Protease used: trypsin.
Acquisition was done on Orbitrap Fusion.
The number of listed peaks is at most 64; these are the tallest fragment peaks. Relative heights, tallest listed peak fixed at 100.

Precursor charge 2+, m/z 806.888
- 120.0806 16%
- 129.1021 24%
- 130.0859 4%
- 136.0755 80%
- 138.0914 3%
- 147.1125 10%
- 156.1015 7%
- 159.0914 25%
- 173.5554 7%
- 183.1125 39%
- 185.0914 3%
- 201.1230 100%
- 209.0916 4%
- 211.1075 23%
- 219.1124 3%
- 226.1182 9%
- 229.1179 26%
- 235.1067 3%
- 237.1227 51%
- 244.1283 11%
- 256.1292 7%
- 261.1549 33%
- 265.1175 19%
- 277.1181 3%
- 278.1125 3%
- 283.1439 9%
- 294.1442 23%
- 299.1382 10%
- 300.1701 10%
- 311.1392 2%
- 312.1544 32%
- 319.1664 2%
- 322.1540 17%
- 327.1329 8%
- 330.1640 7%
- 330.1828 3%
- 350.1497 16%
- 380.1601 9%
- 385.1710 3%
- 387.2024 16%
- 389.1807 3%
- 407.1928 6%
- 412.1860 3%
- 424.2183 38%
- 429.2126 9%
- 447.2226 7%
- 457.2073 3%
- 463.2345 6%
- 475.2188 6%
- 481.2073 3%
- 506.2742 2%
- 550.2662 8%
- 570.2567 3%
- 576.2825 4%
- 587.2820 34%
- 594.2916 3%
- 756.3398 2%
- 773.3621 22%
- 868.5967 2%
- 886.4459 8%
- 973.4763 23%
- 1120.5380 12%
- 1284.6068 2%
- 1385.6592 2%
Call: EVTYFSLWYYNK, probability 99%
Modified residues: none
Elemental formula: C80H105N15O21
Calculated mass: 1611.7609 Da
Intensity explained: 81%
Cleavages seen: 10 of 11
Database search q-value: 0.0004
Protein: Tyrosine-protein phosphatase non-receptor type 21 (PTPN21, Q16825)
Position in protein: 60-71
Protein's organism: Homo sapiens
Precursor neutral mass: 1611.761 Da
Order taken from the database: E1-V2
Ions assigned: 120.08: imm(F); 129.10: y1-H2O; 130.09: y1-NH3; 136.08: imm(Y); 147.11: y1; 159.09: imm(W); 201.12: a2; 211.11: b2-H2O; 229.12: b2; 235.11: internal FS; 237.12: internal TY-CO; 244.13: y2-NH3; 261.15: y2; 265.12: internal TY; 278.11: internal YN; 283.14: internal YF-CO; 299.14: internal YY-CO; 300.17: internal LW; 311.14: internal YF; 312.15: b3-H2O; 322.15: internal WY-CO; 327.13: internal YY; 330.16: b3; 350.15: internal WY; 387.20: internal SLW; 407.19: y3-NH3; 412.19: internal TYF; 424.22: y3; 463.23: internal LWY; 475.22: b4-H2O; 550.27: internal SLWY; 570.26: y4-NH3; 587.28: y4; 756.34: y5-NH3; 773.36: y5; 886.45: y6; 973.48: y7; 1120.54: y8